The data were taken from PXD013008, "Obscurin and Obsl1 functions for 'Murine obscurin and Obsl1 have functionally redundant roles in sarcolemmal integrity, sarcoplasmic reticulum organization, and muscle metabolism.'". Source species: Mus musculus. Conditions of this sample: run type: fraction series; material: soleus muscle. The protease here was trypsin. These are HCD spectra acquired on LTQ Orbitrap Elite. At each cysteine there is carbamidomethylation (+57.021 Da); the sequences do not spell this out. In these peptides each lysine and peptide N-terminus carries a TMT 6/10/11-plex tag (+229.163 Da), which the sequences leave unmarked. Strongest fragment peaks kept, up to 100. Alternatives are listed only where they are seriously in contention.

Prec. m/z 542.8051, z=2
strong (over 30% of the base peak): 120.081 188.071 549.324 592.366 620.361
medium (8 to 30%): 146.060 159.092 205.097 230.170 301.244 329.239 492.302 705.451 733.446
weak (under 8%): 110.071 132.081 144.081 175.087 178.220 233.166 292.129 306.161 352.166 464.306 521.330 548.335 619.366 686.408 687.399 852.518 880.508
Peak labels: y1 +W = 205.097 | y2 +F = 352.166 | b1 +V = 329.239 | b2 +Y = 492.302 | b3 +G = 549.324 | b4 +A = 620.361 | b5 +L = 733.446 | b6 +F = 880.508 | a1 = 301.244 | a2 = 464.306 | a3 = 521.330 | a4 = 592.366 | a5 = 705.451 | a6 = 852.518 | int(YGA) = 292.129 | Imm-F = 120.081 | Imm-W = 159.092 | tag ion = 230.170
Best hit: VYGALFW (confidence 0.99)
Molecular formula: C53[13C]4H78N9[15N]O11; Precursor mass error: +0.0 ppm; Intensity explained: 76%; Bonds covered: 6 of 6; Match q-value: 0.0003; Measured neutral mass: 1083.596 Da